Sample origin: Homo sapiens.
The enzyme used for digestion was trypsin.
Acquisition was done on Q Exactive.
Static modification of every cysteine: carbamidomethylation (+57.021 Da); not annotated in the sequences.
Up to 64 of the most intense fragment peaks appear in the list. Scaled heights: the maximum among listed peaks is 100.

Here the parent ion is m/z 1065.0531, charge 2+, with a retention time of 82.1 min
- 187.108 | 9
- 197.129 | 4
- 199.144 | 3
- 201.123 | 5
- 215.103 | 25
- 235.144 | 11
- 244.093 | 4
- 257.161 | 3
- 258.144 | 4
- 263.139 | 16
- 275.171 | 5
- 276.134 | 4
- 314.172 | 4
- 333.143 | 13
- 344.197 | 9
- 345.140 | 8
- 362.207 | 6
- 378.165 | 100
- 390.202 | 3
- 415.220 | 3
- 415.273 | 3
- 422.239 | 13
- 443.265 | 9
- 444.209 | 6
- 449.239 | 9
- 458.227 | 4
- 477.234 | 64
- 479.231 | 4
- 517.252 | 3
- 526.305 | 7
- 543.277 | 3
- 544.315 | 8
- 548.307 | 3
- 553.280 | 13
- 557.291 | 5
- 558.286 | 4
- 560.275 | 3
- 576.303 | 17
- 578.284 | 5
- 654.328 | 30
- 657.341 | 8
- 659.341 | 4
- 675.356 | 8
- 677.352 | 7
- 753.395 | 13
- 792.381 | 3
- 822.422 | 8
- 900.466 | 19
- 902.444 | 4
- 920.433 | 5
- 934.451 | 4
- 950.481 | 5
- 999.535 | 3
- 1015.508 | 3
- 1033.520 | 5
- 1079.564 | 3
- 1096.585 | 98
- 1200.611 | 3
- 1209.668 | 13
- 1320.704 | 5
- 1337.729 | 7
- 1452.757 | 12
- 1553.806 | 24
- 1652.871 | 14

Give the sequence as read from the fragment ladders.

The 2+ precursor ion, m/z 1065.0531, has neutral mass 2128.092 Da.

Reading the y ions from the C-terminus, with water plus a proton (19.018) as the start:
y2 275.171: +256.153 = a gap that fits K + Q (order open)
y3 422.239: +147.068 = F
y4 553.280: +131.041 = M
y5 654.328: +101.048 = T
y6 753.395: +99.067 = V
y7 900.466: +147.071 = F
y8 999.535: +99.069 = V
y9 1096.585: +97.050 = P
y10 1209.668: +113.083 = L/I
y11 1337.729: +128.061 = Q
y12 1452.757: +115.028 = D
y13 1553.806: +101.049 = T
y14 1652.871: +99.065 = V
Interval from the last y ion to the full peptide (MH+): 476.23 = an unassigned stretch

Beginning at a proton (1.007), read the b ions from the N-terminus:
b2 215.103: +214.096 = a gap that fits D + V (order open)
b3 378.165: +163.062 = Y
b4 477.234: +99.069 = V
b5 576.303: +99.069 = V
b6 677.352: +101.049 = T
b7 792.381: +115.029 = D
b8 920.433: +128.052 = Q
b9 1033.520: +113.087 = L/I

That gives [gap 214.096]YVVTDQLPVFVTMF[gap 256.153]; these steps do not settle the rest. Each L may be isoleucine.

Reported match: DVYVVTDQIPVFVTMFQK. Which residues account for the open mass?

Gap 214.096 -> DV (214.095)
Gap 256.153 -> QK (256.154)
Its calculated mass is 2128.091 Da, and the precursor gives 2128.092.

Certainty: very strong, 99%
Annotated peaks: 187.108 = a2 | 197.129 = int PV | 199.144 = int VV | 201.123 = int VT | 215.103 = b2 | 235.144 = int VY-CO | 244.093 = int DQ | 257.161 = y2-H2O | 258.144 = y2-NH3 | 263.139 = int VY | 275.171 = y2 | 276.134 = int FQ | 344.197 = int PVF | 345.140 = int TDQ | 362.207 = int VYV | 378.165 = b3 | 415.220 = int VVTD | 422.239 = y3 | 443.265 = int PVFV | 444.209 = int VTDQ | 449.239 = a4 | 458.227 = int TDQI | 477.234 = b4 | 479.231 = int FVTM | 544.315 = int PVFVT | 548.307 = a5 | 553.280 = y4 | 576.303 = b5 | 654.328 = y5 | 659.341 = b6-H2O | 675.356 = int PVFVTM | 677.352 = b6 | 753.395 = y6 | 792.381 = b7 | 900.466 = y7 | 920.433 = b8 | 999.535 = y8 | 1015.508 = b9-H2O | 1033.520 = b9 | 1079.564 = y9-NH3 | 1096.585 = y9 | 1209.668 = y10 | 1320.704 = y11-NH3 | 1337.729 = y11 | 1452.757 = y12 | 1553.806 = y13 | 1652.871 = y14